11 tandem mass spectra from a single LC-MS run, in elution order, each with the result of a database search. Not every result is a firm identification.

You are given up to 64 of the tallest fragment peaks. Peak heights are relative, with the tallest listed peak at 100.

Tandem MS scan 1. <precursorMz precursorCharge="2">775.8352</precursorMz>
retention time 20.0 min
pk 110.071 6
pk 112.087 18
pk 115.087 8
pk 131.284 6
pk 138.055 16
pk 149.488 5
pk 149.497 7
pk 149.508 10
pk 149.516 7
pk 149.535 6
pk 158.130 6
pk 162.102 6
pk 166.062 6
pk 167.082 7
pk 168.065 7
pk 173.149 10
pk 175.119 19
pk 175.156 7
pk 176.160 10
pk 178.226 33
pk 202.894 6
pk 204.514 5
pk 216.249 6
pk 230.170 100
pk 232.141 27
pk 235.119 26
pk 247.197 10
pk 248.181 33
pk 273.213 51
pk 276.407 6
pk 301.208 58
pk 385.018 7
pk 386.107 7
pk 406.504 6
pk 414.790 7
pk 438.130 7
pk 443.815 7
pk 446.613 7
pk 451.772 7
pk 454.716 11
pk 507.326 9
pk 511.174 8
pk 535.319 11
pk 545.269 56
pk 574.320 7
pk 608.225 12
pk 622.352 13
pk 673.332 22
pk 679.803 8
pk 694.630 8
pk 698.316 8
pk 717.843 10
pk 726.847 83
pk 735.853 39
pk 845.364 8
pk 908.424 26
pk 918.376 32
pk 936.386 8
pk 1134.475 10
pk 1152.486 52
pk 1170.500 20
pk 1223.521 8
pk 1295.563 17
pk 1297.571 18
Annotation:
  110.071 imm H
  112.087 imm R-NH3
  175.119 y1
  230.170 tag ion
  232.141 y2
  235.119 int. PH
  273.213 a1
  301.208 b1
  454.716 b7-H3PO4++
  507.326 a3
  535.319 b3
  545.269 y5
  622.352 b4
  726.847 p-H3PO4++
  908.424 b7-H3PO4
  918.376 y9-H3PO4
  1152.486 y11-H3PO4
Proposed peptides:
- (+229.16)-APHSC(+57.02)GS(+79.97)PSEGR 0.99

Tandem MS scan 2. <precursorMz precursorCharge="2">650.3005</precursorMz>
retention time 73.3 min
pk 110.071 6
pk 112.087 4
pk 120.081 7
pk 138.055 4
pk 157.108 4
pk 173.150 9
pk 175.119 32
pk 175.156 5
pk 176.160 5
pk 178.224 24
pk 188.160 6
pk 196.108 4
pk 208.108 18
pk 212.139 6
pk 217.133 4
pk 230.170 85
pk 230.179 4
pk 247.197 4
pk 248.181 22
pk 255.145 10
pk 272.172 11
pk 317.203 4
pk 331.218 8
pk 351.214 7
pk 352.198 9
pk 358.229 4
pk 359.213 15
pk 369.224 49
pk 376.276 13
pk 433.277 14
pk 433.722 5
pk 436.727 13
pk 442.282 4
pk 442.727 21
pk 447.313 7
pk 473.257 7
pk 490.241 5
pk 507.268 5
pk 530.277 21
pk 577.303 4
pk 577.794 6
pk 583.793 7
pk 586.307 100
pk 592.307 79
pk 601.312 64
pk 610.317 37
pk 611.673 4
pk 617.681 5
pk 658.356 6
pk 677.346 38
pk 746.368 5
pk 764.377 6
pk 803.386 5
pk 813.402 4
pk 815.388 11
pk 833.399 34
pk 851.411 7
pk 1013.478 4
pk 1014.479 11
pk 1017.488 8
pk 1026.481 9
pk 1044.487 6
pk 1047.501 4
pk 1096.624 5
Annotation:
  112.087 imm R-NH3
  120.081 imm F
  157.108 y1-H2O
  175.119 y1
  230.170 tag ion
  255.145 y2-NH3
  272.172 y2
  331.218 a1
  351.214 y3-H2O
  352.198 y3-NH3
  359.213 b1
  369.224 y3
  473.257 b2
  530.277 b3
  601.312 p-H3PO4++
  677.346 b4
  746.368 b5-H2O
  764.377 b5
  833.399 b6-H3PO4
Proposed peptides:
- (+229.16)-ENGFSS(+79.97)PPR 0.98

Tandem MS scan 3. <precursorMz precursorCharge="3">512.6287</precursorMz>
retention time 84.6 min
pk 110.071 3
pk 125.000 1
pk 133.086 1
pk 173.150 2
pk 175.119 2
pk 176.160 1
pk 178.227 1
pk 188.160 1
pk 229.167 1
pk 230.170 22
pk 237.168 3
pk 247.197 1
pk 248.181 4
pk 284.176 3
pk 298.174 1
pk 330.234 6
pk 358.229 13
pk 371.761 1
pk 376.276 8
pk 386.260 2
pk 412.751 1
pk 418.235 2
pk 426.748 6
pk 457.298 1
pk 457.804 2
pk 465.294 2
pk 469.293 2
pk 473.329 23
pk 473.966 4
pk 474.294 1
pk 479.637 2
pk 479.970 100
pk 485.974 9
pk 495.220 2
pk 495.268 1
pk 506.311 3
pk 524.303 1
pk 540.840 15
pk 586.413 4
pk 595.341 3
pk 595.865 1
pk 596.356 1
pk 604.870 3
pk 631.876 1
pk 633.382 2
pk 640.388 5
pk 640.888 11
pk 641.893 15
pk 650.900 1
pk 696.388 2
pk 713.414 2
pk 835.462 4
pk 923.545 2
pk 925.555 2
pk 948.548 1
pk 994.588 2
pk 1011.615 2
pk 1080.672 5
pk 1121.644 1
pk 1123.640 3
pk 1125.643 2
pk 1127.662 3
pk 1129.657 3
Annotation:
  230.170 tag ion
  237.168 y2++
  330.234 a1
  358.229 b1
  371.761 y4++
  376.276 y1
  426.748 b6-H3PO4++
  457.804 y6++
  473.329 y2
  479.970 p-H3PO4+++
  524.303 b3-H3PO4
  540.840 y8-H3PO4++
  586.413 y3
  595.341 b4-H3PO4
  696.388 b5-H3PO4
  1080.672 y8-H3PO4
Proposed peptides:
- (+229.16)-QPS(+79.97)ATRLPK(+229.16) 0.98

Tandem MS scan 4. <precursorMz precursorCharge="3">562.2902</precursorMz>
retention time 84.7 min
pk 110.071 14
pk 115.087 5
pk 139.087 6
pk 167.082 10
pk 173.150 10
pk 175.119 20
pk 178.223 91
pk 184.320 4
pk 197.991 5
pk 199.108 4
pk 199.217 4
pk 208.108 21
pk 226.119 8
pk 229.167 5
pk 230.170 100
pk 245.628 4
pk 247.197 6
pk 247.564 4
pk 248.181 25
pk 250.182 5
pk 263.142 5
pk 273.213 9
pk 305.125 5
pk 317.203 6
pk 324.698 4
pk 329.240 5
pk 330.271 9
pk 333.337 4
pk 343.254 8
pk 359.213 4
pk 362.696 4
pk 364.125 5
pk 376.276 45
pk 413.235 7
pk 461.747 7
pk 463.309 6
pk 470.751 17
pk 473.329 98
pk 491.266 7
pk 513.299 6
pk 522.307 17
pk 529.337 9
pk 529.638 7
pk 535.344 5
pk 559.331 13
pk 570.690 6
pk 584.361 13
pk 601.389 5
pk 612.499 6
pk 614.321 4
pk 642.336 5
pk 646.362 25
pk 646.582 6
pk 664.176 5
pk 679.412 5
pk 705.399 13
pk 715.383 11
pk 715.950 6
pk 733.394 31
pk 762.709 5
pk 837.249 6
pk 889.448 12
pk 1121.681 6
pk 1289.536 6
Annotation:
  230.170 tag ion
  343.254 b1
  376.276 y1
  473.329 y2
  559.331 b3
  584.361 y3-NH3
  601.389 y3
  646.362 b4
  705.399 a5
  715.383 b5-H2O
  733.394 b5
  889.448 b7-H3PO4
Proposed peptides:
- (+229.16)-LSESSSS(+79.97)PQPK(+229.16) 0.85
- (+229.16)-LSESSS(+79.97)SPQPK(+229.16) 0.10
Same sequence; the site is what is uncertain.

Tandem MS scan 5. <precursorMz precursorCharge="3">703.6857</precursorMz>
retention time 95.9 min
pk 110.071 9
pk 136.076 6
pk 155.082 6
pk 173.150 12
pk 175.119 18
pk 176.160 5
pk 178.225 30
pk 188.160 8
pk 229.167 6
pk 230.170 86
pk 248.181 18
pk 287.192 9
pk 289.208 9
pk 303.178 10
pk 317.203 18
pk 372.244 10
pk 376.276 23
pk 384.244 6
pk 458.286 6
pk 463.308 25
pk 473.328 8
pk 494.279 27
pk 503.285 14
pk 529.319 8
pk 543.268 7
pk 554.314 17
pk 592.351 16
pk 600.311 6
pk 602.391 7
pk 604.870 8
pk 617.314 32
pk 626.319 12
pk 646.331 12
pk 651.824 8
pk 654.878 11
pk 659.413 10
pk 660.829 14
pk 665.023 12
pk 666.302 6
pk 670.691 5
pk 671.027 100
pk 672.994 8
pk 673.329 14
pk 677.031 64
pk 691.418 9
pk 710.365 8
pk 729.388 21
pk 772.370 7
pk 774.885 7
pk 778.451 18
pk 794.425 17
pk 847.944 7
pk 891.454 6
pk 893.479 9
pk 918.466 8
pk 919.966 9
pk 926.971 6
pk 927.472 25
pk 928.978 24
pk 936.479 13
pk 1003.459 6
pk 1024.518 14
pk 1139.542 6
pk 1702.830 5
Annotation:
  230.170 tag ion
  289.208 a1
  317.203 b1
  372.244 b3-H3PO4++
  376.276 y1
  463.308 y2
  494.279 b5-H3PO4++
  543.268 b5++
  592.351 y3
  617.314 b7-H3PO4++
  660.829 b8-H3PO4++
  666.302 b7++
  671.027 p-H3PO4+++
  691.418 y4
  710.365 b9-H3PO4++
  774.885 b10-H3PO4++
  778.451 y5
  847.944 y11-H3PO4++
  893.479 y6
  1024.518 y7
  1139.542 y8
Proposed peptides:
- (+229.16)-SK(+229.16)S(+79.97)EDMDSVESK(+229.16) 0.95

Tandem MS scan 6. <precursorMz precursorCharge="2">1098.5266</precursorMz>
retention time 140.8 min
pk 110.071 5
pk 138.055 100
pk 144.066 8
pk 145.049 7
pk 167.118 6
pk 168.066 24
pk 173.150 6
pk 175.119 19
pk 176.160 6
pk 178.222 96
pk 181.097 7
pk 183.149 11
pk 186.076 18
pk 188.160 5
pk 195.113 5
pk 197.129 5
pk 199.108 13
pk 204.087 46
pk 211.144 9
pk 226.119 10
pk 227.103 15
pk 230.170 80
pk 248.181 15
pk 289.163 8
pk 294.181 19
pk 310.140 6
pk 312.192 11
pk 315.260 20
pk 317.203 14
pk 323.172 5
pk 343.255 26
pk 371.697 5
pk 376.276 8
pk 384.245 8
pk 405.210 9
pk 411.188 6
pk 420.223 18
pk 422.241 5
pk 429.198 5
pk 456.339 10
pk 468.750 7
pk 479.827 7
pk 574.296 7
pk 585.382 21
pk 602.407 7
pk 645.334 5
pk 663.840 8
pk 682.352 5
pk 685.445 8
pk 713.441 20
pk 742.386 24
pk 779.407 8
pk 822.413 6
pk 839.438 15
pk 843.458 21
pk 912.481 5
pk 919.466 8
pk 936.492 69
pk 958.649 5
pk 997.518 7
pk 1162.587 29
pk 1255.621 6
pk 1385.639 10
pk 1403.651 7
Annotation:
  175.119 y1
  230.170 tag ion
  315.260 a1
  343.255 b1
  405.210 y3
  456.339 b2
  585.382 b3
  685.445 a4
  713.441 b4
  843.458 y7
  912.481 y8-H3PO4
  1255.621 b9-H3PO4
  1385.639 y12-H3PO4
Proposed peptides:
- (+229.16)-IIEQPEC(+57.02)SS(+79.97)PVIETER 0.95

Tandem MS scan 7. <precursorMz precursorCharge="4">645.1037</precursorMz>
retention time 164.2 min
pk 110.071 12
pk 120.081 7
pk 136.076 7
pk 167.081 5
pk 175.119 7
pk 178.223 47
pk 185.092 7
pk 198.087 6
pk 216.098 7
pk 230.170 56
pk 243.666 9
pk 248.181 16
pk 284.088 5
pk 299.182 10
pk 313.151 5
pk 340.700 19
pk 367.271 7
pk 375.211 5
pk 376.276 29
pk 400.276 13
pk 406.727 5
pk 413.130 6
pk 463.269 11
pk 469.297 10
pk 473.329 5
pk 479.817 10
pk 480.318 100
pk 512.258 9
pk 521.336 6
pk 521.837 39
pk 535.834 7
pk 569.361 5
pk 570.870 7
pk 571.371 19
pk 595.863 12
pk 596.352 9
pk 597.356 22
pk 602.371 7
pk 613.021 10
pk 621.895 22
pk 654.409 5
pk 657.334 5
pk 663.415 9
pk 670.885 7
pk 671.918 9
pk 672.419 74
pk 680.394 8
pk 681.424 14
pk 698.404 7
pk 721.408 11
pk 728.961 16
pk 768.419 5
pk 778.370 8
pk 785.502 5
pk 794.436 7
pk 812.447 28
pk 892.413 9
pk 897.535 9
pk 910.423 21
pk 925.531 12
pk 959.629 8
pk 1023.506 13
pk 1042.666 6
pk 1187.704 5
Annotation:
  198.087 int. TN-H2O
  216.098 int. TN
  230.170 tag ion
  367.271 y2++
  376.276 y1
  400.276 b2
  469.297 b3-H3PO4
  480.318 y4++
  521.837 y5-H3PO4++
  571.371 y6-H3PO4++
  597.356 b4-H3PO4
  621.895 y7-H3PO4++
  670.885 y7++
  672.419 y8-H3PO4++
  698.404 b5-H3PO4
  721.408 y8++
  728.961 y9-H3PO4++
  778.370 b5-H2O
  785.502 y10-H3PO4++
  812.447 b6-H3PO4
  892.413 b6-H2O
  910.423 b6
  925.531 b7-H3PO4
  959.629 y4
  1023.506 b7
  1042.666 y5-H3PO4
Proposed peptides:
- (+229.16)-GIS(+79.97)QTNLITTVT(+79.97)PEK(+229.16)K(+229.16) 0.99

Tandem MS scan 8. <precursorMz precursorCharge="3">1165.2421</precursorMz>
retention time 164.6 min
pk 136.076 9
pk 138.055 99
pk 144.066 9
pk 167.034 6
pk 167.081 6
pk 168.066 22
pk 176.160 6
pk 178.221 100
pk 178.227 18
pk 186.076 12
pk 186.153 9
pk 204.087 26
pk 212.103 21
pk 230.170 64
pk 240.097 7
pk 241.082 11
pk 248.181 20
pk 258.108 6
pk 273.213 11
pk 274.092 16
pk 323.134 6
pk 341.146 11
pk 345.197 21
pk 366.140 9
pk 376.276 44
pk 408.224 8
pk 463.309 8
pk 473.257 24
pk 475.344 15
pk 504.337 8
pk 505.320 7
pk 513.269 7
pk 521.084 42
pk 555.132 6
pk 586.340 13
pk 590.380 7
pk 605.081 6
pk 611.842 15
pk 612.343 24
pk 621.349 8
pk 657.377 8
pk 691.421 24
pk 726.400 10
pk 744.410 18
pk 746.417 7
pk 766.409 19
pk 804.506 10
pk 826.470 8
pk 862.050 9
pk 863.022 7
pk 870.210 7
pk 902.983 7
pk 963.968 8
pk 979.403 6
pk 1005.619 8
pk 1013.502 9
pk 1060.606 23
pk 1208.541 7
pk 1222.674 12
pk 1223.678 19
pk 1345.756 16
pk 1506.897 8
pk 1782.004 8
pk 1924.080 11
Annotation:
  230.170 tag ion
  341.146 int. PAGD
  345.197 b1
  376.276 y1
  473.257 b2
  475.344 y2
  586.340 b3
  611.842 b10-H3PO4++
  657.377 b4
  691.421 y4
  726.400 b5-H2O
  744.410 b5
  766.409 b13-H3PO4++
  804.506 y5
  1222.674 b10-H3PO4
Proposed peptides:
- (+229.16)-DQLASVPRGS(+79.97)PPDC(+57.02)TC(+57.02)VPAGDTVISEVK(+229.16) 0.90

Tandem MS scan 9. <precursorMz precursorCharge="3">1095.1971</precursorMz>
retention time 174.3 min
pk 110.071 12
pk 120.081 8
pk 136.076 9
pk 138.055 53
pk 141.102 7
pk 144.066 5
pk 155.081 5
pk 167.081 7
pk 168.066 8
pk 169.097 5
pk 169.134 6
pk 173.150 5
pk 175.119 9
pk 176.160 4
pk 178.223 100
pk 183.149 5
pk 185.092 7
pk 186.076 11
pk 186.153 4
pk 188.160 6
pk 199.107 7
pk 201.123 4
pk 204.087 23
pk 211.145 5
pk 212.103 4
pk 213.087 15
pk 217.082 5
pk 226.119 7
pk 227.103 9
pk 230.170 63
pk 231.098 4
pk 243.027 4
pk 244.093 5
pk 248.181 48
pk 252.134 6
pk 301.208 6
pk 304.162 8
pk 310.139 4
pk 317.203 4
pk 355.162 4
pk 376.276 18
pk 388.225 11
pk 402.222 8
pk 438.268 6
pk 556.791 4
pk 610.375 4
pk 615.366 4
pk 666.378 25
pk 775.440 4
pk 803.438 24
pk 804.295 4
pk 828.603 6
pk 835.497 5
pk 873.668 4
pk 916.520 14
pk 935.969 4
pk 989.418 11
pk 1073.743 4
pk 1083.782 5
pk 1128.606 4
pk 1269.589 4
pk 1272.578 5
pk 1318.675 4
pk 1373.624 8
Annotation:
  110.071 imm H
  136.076 imm Y
  175.119 y1
  230.170 tag ion
  301.208 b1
  304.162 y2
  355.162 int. PEQ
  402.222 b5++
  438.268 b2
  666.378 b4
  775.440 a5
  803.438 b5
  916.520 b6
  989.418 y8
  1128.606 b8
  1272.578 y11-H3PO4
  1373.624 y12-H3PO4
Proposed peptides:
- (+229.16)-AHLDHIPDYTPPLLTTIS(+79.97)PEQESDER 0.75
- (+229.16)-AHLDHIPDYTPPLLTT(+79.97)ISPEQESDER 0.05
Same sequence; the site is what is uncertain.

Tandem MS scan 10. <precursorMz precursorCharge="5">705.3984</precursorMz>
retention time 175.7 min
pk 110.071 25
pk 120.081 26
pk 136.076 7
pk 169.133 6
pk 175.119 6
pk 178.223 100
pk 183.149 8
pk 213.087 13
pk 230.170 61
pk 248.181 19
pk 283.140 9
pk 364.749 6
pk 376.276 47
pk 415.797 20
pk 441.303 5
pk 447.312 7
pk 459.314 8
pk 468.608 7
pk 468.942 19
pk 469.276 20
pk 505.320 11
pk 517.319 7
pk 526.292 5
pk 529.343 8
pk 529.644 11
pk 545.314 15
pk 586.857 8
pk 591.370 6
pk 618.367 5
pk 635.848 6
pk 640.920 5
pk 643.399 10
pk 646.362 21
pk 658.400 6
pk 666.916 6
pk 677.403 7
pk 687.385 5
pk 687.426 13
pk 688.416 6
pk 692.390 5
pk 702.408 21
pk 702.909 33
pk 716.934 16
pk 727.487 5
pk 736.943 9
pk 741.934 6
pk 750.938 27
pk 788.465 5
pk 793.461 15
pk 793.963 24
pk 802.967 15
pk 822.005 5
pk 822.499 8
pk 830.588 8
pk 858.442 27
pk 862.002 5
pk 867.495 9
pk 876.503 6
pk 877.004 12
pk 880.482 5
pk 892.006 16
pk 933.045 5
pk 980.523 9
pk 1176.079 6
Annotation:
  120.081 imm F
  230.170 tag ion
  283.140 int. PGQ
  376.276 y1
  415.797 y3++
  459.314 y4++
  517.319 a3
  529.343 y6-H3PO4++
  545.314 b3
  586.857 y7-H3PO4++
  618.367 a4
  635.848 y7++
  643.399 y8-H3PO4++
  646.362 b4
  692.390 y8++
  716.934 y9-H3PO4++
  741.934 b10-H2O++
  750.938 b10++
  822.005 y11-H3PO4++
  830.588 y3
  858.442 b6
  892.006 b13++
Proposed peptides:
- (+229.16)-DSITPDIATK(+229.16)PGQPLFLDS(+79.97)ASPK(+229.16)K(+229.16) 0.65
- (+229.16)-DSITPDIATK(+229.16)PGQPLFLDSAS(+79.97)PK(+229.16)K(+229.16) 0.30
Same sequence; the site is what is uncertain.

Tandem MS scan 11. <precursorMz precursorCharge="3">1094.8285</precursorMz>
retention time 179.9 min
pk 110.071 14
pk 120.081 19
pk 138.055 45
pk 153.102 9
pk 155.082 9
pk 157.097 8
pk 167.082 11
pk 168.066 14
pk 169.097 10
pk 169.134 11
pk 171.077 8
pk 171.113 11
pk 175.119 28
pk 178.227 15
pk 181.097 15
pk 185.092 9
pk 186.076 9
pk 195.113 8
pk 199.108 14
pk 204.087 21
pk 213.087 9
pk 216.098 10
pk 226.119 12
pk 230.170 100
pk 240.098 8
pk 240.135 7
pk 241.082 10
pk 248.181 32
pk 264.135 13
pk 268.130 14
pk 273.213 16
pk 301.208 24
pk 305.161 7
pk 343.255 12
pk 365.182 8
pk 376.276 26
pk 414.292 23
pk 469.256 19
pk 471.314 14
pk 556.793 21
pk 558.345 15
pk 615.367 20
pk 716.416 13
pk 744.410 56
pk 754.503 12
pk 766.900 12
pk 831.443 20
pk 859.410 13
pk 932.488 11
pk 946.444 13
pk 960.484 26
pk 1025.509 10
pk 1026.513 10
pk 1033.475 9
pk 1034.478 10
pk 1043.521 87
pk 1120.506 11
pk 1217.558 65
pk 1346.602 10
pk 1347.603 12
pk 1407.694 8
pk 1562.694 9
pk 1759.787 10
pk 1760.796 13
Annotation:
  120.081 imm F
  157.097 int. PS-CO
  167.082 int. PS-H2O
  171.113 int. IG
  175.119 y1
  181.097 int. TP-H2O
  185.092 int. PS
  195.113 int. PP
  199.108 int. TP
  216.098 int. SQ
  230.170 tag ion
  273.213 a1
  301.208 b1
  305.161 y2-NH3
  414.292 b2
  469.256 y3
  471.314 b3
  558.345 b4
  615.367 b5
  716.416 a6
  744.410 b6
  831.443 b7
  859.410 y7
  932.488 a8
  946.444 y8
  960.484 b8
  1033.475 y9
  1034.478 y9 isotope
  1043.521 b9-H3PO4
  1120.506 y10
  1217.558 y11
  1346.602 y12
  1347.603 y12 isotope
  1759.787 y16
  1760.796 y16 isotope
Proposed peptides:
- (+229.16)-AIGSGESET(+79.97)PPSTPTSQEPSSSGGFEFFR 0.80
- (+229.16)-AIGSGESETPPST(+79.97)PTSQEPSSSGGFEFFR 0.10
Same sequence; the site is what is uncertain.

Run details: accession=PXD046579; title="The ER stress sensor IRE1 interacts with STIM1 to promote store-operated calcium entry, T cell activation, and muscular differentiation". Derived from Mus musculus. Lysis, trypsin digestion, TMT labelling, pooling, Fe-NTA phosphopeptide enrichment; nanoLC C18 180 min gradient on Orbitrap Fusion Lumos, DDA with HCD MS2 in Orbitrap. Conditions of this sample: strain: mouse embryonic fibroblasts; material: cells; medium: 25 mM glucose medium; extract: Fe-NTA phosphopeptide enrichment; mixed genotypes: IRE1 knockout and IRE1 knockout with IRE1-HA re-expression. Digestion was done with trypsin. The measurements used Orbitrap Fusion Lumos as the mass spectrometer and HCD for fragmentation.